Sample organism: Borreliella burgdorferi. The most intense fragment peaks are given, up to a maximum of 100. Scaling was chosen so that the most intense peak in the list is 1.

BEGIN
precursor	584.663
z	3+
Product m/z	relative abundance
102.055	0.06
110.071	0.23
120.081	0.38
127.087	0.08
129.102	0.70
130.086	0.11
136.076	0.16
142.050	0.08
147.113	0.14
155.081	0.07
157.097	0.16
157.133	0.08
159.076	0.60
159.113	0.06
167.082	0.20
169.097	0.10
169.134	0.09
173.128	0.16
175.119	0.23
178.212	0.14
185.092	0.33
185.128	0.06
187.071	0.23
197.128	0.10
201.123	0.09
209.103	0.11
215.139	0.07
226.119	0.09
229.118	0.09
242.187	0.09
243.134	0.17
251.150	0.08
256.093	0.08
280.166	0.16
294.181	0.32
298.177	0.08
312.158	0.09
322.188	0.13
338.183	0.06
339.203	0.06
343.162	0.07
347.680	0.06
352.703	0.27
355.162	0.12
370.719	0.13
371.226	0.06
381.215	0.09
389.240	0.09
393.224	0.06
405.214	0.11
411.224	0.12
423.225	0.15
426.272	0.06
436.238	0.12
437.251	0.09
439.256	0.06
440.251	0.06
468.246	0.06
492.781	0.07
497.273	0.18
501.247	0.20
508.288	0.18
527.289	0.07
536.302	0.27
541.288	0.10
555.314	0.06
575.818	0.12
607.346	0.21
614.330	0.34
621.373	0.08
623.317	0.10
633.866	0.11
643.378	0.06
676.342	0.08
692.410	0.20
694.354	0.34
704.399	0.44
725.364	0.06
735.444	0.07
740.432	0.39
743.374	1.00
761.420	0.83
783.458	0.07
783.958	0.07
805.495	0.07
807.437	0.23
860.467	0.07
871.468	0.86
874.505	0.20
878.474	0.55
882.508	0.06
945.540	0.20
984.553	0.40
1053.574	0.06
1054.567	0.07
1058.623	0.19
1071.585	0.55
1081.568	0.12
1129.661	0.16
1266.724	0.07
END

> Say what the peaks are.
147.113 is y1, 294.181 is y2, 423.225 is y3, 607.346 is y5, 704.399 is y6, 352.703 is y6++, 761.420 is y7, 381.215 is y7++, 874.505 is y8, 945.540 is y9, 1058.623 is y10, 1129.661 is y11, 1266.724 is y12, 633.866 is y12++, 783.458 is y15++, 187.071 is b2, 623.317 is b6, 312.158 is b6++, 694.354 is b7, 347.680 is b7++, 807.437 is b8, 878.474 is b9, 129.102 is y1-H2O, 130.086 is y1-NH3, 405.214 is y3-H2O, 256.093 is b3-H2O, 355.162 is b4-H2O, 468.246 is b5-H2O, 676.342 is b7-H2O, 860.467 is b9-H2O, 159.076 is a2, 127.087 is int GP-CO, 155.081 is int GP, 157.133 is int AL-CO, 169.097 is int PA, 185.128 is int AL, 209.103 is int HA, 215.139 is int LE-CO, 226.119 is int GPA, 243.134 is int LE, 251.150 is int IH, 322.188 is int IHA, 339.203 is int ALGP, 371.226 is int ASVI, 393.224 is int HALA, 411.224 is int PALE, 437.251 is int SVIH, 102.055 is imm E, 110.071 is imm H, 120.081 is imm F, 783.958 is y15++ M+1

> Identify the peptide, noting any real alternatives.
N(deam)ASVIHALALGPALEFK (0.99)

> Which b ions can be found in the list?
b2, b6, b7, b8 and b9.

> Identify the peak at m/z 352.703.
The peak at m/z 352.703 belongs to y6++, i.e. the last 6 residues (PALEFK), charge 2+.

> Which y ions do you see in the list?
y1, y2, y3, y5, y6, y7, y8, y9, y10, y11, y12 and y15.